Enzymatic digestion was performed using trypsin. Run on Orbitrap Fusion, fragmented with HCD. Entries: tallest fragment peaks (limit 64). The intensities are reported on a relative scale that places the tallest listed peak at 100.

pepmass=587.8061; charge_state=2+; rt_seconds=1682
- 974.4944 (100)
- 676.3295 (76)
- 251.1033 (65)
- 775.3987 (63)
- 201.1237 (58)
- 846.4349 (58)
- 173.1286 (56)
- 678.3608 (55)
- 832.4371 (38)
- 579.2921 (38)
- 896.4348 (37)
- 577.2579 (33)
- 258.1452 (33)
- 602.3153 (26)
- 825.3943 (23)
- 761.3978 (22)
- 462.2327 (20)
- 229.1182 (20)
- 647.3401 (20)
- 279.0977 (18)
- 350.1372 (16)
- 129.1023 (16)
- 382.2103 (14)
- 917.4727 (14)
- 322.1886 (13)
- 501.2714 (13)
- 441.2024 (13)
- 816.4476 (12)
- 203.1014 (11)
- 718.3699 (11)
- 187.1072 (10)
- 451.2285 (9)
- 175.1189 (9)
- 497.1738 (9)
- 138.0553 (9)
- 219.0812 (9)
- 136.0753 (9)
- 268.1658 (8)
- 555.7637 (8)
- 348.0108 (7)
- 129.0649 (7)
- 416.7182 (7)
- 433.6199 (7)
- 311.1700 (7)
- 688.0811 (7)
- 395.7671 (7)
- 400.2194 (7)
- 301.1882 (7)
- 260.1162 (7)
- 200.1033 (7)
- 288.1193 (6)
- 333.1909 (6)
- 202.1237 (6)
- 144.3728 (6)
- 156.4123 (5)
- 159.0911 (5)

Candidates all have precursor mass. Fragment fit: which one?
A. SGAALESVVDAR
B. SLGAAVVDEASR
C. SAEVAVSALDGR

B = SLGAAVVDEASR.

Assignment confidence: 99%
Peak identities: 129.0649 is internal GA, 173.1286 is a2, 175.1189 is y1, 200.1033 is internal GAA, 201.1237 is b2, 258.1452 is b3, 288.1193 is internal EAS, 311.1700 is b4-H2O, 333.1909 is y3, 382.2103 is b5-H2O, 400.2194 is b5, 462.2327 is y4, 577.2579 is y5, 579.2921 is prec-NH3(2+), 676.3295 is y6, 775.3987 is y7, 846.4349 is y8, 917.4727 is y9, 974.4944 is y10
Likely interfering peptide: DYAM[Oxidation]VQEFR [z=2] - 279.0977 is b2, 322.1886 is y2, 350.1372 is b3, 451.2285 is y3, 497.1738 is b4, 678.3608 is y5, 825.3943 is y6, 896.4348 is y7